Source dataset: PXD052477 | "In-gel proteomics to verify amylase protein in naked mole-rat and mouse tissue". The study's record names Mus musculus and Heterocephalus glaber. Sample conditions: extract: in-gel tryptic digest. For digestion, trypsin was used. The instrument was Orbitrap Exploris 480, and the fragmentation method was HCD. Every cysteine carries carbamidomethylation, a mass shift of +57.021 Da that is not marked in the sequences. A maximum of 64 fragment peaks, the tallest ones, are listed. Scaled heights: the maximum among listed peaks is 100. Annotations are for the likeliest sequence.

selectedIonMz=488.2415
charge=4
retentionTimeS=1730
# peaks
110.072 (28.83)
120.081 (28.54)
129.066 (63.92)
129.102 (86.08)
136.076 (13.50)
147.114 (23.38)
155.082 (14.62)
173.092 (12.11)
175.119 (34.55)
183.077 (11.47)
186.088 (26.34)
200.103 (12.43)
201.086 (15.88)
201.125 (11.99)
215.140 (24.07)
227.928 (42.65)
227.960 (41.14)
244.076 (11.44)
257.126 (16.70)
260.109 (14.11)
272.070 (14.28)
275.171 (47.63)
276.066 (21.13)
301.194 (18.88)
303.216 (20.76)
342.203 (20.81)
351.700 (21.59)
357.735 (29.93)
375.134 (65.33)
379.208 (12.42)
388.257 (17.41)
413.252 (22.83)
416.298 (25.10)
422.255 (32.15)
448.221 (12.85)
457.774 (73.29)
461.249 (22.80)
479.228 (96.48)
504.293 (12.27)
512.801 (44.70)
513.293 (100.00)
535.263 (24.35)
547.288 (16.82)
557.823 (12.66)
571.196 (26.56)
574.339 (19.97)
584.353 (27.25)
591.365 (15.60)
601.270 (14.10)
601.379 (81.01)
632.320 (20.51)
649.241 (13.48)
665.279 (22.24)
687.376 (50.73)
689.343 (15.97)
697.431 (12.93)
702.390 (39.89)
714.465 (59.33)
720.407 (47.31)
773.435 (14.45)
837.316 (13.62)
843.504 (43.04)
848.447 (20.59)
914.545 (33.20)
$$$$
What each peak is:
| m/z | ion |
|---|---|
| 175.119 | y1 +R |
| 303.216 | y2 +K |
| 416.298 | y3 +L |
| 601.379 | y5 +NA |
| 301.194 | y5^2 |
| 714.465 | y6 +L |
| 357.735 | y6^2 |
| 843.504 | y7 +E |
| 422.255 | y7^2 |
| 914.545 | y8 +A |
| 457.774 | y8^2 |
| 837.316 | b7 |
| 584.353 | y5-NH3 |
| 697.431 | y6-NH3 |
| 413.252 | y7-H2O^2 |
| 512.801 | y9-H2O^2 |
| 513.293 | y9-NH3^2 |
| 186.088 | b3-H2O^2 |
| 601.270 | b5-CH4SO |
| 257.126 | int(GAQ) |
Putative peptide: MKEEM[+15.9949]DGAQAELNALKR - tentative; or M[+15.9949]KEEMDGAQAELNALKR - tentative
Protein: Tumor susceptibility gene 101 protein (Tsg101, Q61187) | Neutral mass: 1948.937 Da